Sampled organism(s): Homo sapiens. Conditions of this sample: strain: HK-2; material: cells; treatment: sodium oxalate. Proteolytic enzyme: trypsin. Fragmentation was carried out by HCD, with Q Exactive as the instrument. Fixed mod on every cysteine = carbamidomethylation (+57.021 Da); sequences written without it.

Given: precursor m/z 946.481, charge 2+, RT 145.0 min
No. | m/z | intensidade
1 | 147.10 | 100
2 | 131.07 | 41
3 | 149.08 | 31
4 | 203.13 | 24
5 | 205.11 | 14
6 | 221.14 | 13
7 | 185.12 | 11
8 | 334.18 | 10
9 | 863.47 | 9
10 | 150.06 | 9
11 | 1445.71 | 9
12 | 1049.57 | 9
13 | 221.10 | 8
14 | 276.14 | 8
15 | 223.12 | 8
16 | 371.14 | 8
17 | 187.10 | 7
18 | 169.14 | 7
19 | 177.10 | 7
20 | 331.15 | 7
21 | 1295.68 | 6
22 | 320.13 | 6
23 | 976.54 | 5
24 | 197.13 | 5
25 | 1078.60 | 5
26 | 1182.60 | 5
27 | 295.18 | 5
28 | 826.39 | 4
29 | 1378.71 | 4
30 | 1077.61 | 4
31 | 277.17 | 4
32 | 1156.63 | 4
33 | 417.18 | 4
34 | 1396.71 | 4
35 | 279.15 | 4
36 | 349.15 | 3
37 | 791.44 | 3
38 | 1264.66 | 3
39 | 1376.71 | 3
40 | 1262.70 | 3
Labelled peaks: 150.06 -> y1+ +M | 221.10 -> y2+ +A | 349.15 -> y3+ +Q | 1376.71 -> y12+ | 320.13 -> b3+ +GFD | 417.18 -> b4+ +P | 1182.60 -> b11+ | 1295.68 -> b12+ +L | 1396.71 -> b13+ +T | 331.15 -> y3-H2O+ | 1378.71 -> b13-H2O+ | 177.10 -> a2+
Peptide candidates: {"GFDPVSTVLHELTFQAM": 0.90}
Molecular formula: C86H130N20O26S
Calculated mass: 1890.9186 Da
Share of listed intensity explained: 15%
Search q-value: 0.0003
Protein's organism: Homo sapiens
Observed mass: 1890.947 Da
Cleavage: one end was not made by the enzyme
Order taken from the database: G1-D3, S6-E11